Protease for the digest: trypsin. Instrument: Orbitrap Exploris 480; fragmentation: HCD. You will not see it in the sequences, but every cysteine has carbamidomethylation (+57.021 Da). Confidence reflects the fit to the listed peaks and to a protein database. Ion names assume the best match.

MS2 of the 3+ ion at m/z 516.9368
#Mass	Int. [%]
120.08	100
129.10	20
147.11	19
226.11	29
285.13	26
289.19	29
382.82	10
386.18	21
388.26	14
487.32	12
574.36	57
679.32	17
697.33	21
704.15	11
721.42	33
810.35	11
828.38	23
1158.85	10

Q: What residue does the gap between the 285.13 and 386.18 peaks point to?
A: The gap equals 101.05 and corresponds to threonine (T), which has a residue mass of 101.05.

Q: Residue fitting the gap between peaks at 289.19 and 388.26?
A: gap=99.07; residue=valine (V); residue mass=99.07

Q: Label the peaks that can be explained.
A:
y1: 147.11
y3: 289.19
y4: 388.26
y5: 487.32
y6: 574.36
y7: 721.42
b2: 285.13
b3: 386.18
b6: 697.33
b7: 828.38
y1-H2O: 129.10
b6-H2O: 679.32
b7-H2O: 810.35
F immonium: 120.08

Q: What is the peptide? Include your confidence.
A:
#1 FHTPVDMFSVVAAK, near certain

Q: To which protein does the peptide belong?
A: Nebulin isoform X1 (NEB, A0ABM5F1Q5, Pogona vitticeps), residues 1865 to 1878.

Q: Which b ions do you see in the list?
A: b2, b3, b6 and b7.

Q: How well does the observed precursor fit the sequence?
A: The calculated m/z equals 516.9342; accordingly, the error equals +5.1 ppm.

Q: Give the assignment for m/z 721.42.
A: The signal at m/z 721.42 is annotated y7: the last 7 residues (FSVVAAK), charge 1+.